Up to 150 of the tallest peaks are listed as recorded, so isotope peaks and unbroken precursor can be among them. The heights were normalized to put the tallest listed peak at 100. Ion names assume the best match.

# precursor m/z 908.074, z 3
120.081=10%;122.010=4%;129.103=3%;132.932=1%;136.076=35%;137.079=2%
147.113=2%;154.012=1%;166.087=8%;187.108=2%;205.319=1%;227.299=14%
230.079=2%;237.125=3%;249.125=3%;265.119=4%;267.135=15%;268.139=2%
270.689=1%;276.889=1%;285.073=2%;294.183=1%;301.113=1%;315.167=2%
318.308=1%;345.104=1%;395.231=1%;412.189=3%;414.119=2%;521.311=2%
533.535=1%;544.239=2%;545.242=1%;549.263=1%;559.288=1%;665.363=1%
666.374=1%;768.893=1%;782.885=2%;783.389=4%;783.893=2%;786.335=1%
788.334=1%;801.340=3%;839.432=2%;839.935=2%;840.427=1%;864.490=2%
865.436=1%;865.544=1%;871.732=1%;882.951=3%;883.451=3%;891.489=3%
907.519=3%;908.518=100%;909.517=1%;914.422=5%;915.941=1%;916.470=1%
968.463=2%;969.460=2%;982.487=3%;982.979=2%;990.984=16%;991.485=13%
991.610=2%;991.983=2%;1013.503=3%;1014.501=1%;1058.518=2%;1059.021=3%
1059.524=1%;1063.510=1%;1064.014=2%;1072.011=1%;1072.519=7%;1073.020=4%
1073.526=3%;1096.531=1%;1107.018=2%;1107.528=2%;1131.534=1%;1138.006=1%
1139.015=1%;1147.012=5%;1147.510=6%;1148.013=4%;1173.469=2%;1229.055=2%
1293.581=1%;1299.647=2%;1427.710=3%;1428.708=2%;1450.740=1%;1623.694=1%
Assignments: 166.087 is y1+ +F, 267.135 is y2+ +T, 315.167 is b3+ +KAD, 544.239 is b5+ +ND, 801.340 is b7+ +EQ, 914.422 is b8+ +I, 1013.503 is b9+ +V, 1427.710 is b13+, 782.885 is b14++ +H, 839.432 is b15++ +L, 882.951 is b16++ +S, 990.984 is b18++ +TD, 1072.519 is b19++ +Y, 1147.012 is b20++ +C(mmts), 249.125 is y2-H2O+, 412.189 is b4-NH3+, 1096.531 is b10-H2O+, 549.263 is b10-NH3++, 1063.510 is b19-H2O++, 1138.006 is b20-H2O++, 230.079 is DN internal, 237.125 is YT-CO internal, 265.119 is YT internal, 345.104 is DND internal, 414.119 is C(mmts)YT internal, 120.081 is imm F, 136.076 is imm Y, 137.079 is imm Y 13C, 268.139 is y2+ 13C, 545.242 is b5+ 13C, 783.389 is b14++ 13C, 783.893 is b14++ 13C2, 839.935 is b15++ 13C, 883.451 is b16++ 13C, 991.485 is b18++ 13C, 991.983 is b18++ 13C2, 1014.501 is b9+ 13C, 1064.014 is b19-H2O++ 13C, 1073.020 is b19++ 13C, 1073.526 is b19++ 13C2, 1147.510 is b20++ 13C, 1148.013 is b20++ 13C2, 1428.708 is b13+ 13C
Best hit: KADNDEQIVTLAEHLSTDYC(mmts)YTF
Assignment confidence: 0.99
Calculated mass: 2721.1938 Da | Cleavages seen: 14 of 22 | Cleavage: one end was not made by the enzyme | Order not shown by the fragments: K1-D3, N4-D5, E6-Q7, T10-E13, T17-D18

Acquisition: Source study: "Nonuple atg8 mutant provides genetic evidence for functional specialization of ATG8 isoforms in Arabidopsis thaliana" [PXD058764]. Source species: Arabidopsis thaliana. Recorded for this sample: strain: Col-0; material: seedlings, 7-day-old; extract: streptavidin pull-down of biotinylated proteins, on-bead trypsin digest. Peptides were generated by digestion with trypsin. Fragment spectra were generated by HCD and measured on Orbitrap Exploris 480.